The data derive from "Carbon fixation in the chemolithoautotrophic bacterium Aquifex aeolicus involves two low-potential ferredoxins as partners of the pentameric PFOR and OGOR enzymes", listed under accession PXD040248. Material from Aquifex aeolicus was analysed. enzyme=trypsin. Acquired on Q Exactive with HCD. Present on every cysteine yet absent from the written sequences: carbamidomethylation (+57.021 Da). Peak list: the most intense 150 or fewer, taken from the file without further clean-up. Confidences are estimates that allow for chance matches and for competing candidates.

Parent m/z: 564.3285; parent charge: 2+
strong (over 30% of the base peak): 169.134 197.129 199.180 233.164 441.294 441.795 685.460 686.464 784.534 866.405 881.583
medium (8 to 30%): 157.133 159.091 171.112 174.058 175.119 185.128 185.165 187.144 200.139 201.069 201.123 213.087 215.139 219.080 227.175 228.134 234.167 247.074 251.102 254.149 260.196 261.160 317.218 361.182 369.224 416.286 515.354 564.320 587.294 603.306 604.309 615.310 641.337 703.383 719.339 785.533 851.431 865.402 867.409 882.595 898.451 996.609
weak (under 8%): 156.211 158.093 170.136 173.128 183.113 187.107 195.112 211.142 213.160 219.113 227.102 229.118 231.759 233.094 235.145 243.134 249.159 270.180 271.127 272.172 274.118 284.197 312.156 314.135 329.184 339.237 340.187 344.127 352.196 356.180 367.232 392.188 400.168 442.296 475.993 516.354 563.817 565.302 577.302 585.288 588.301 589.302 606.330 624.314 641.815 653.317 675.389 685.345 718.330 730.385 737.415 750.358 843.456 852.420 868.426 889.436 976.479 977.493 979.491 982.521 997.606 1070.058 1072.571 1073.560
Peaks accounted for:
| m/z | ion |
|---|---|
| 260.196 | y2 |
| 317.218 | y3 |
| 416.286 | y4 |
| 515.354 | y5 |
| 685.460 | y7 |
| 784.534 | y8 |
| 881.583 | y9 |
| 441.294 | y9++ |
| 996.609 | y10 |
| 247.074 | b2 |
| 344.127 | b3 |
| 219.080 | a2 |
| 254.149 | internal-PVG |
| 270.180 | internal-VGI |
| 312.156 | internal-DPV |
| 367.232 | internal-PVGI |
| 441.795 | y9++ 13C |
| 442.296 | y9++ 13C2 |
| 516.354 | y5 13C |
| 686.464 | y7 13C |
| 785.533 | y8 13C |
| 997.606 | y10 13C |
Interpretation: MDPVGIVVGLK [0.99]
Theoretical neutral mass: 1126.6420 Da | Mass error: +0.4 ppm | Matched intensity: 34% | Observed mass: 1126.642 Da | Order taken from the database: G5-I6, L10-K11